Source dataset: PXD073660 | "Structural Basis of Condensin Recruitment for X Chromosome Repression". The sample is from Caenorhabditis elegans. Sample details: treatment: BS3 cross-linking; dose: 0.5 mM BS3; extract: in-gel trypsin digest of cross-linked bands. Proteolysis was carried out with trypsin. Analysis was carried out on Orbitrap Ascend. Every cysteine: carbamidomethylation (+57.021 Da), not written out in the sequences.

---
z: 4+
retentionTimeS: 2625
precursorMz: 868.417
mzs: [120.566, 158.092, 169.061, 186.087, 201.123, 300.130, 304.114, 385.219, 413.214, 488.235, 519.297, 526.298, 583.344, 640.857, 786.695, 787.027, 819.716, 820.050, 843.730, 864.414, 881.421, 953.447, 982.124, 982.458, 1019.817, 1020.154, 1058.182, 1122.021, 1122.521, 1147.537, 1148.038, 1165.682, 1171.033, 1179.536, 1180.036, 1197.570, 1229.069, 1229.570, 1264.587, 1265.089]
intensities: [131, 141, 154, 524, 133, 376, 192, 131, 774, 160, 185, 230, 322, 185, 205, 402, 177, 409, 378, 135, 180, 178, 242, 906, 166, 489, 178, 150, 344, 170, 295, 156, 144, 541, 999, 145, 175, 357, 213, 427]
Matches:
* NANLISTDIAVDN[Deamidated]DVNM[Oxidation]EEDDKPGPSRPATVR [40%]
* NANLISTDIAVDNDVN[Deamidated]M[Oxidation]EEDDKPGPSRPATVR [30%]
* NANLISTDIAVDNDVNM[Oxidation]EEDDKPGPSRPATVR at M+1 [15%]
* anything else [15%]
Source protein: Condensin complex subunit capg-1 (capg-1, G5EFJ4) | Protein positions: 1055-1086 | Protein's organism: Caenorhabditis elegans | Observed mass: 3469.639 Da
Assignments under the best match: y10++ 519.30, y11 1165.68, y11++ 583.34, y12++ 640.86, y20++ 1122.52, y21++ 1180.04, y21+++ 787.03, y22++ 1229.57, y22+++ 820.05, y23++ 1265.09, y23+++ 843.73, y24+++ 881.42, y26+++ 953.45, y27+++ 982.46, y28+++ 1020.15, b2 186.09, b3 300.13, b4 413.21, b5 526.30, y7-NH3++ 385.22, y21-CH4SO++ 1148.04, y21-H2O++ 1171.03, y22-CH4SO++ 1197.57, b2-NH3 169.06, a2 158.09, int. IS 201.12, int. STD 304.11